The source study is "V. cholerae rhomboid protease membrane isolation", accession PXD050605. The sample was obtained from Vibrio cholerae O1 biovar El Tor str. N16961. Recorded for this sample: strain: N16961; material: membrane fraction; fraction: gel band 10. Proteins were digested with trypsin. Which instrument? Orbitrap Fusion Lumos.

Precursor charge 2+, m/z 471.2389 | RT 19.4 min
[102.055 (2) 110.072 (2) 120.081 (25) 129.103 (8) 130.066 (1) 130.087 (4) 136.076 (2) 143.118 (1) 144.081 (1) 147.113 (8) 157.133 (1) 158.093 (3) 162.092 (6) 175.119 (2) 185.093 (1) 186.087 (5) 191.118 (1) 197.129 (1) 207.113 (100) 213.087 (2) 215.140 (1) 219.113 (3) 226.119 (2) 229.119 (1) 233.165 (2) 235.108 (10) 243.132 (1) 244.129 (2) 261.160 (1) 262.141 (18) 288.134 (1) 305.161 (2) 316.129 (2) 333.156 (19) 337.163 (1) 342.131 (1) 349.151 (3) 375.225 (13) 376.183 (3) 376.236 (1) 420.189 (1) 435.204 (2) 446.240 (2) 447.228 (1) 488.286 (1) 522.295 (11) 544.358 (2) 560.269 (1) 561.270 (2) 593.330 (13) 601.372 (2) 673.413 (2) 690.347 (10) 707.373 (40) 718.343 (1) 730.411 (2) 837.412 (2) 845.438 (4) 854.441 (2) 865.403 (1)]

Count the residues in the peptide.
8 residues in total.

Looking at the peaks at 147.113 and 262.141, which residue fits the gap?
The residue matching the gap of 115.028 is aspartate (D), residue mass 115.027.

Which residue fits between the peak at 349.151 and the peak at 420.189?
The gap is 71.038, which matches alanine (A), residue mass 71.037.

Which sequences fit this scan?
1. SFNAFIDK, probability 0.99

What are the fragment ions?
207.113 is a2 | 707.373 is y6 | 120.081 is imm. F | 333.156 is FNA internal | 262.141 is y2 | 375.225 is y3 | 593.330 is y5 | 522.295 is y4 | 690.347 is y6-NH3 | 235.108 is b2 | 147.113 is y1 | 129.103 is y1-H2O | 186.087 is NA internal | 130.087 is y1-NH3 | 219.113 is AF internal | 158.093 is NA-CO internal | 349.151 is b3 | 446.240 is NAFI internal | 854.441 is y7 | 244.129 is y2-H2O | 233.165 is FI-CO internal | 837.412 is y7-NH3 | 191.118 is AF-CO internal | 420.189 is b4 | 261.160 is FI internal | 229.119 is ID internal | 447.228 is AFID internal

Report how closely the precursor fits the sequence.
Compared with the calculated m/z (471.2400), the error amounts to -2.3 ppm.

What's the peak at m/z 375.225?
m/z 375.225 is due to y3, that is, the last 3 residues (IDK), charge 1+.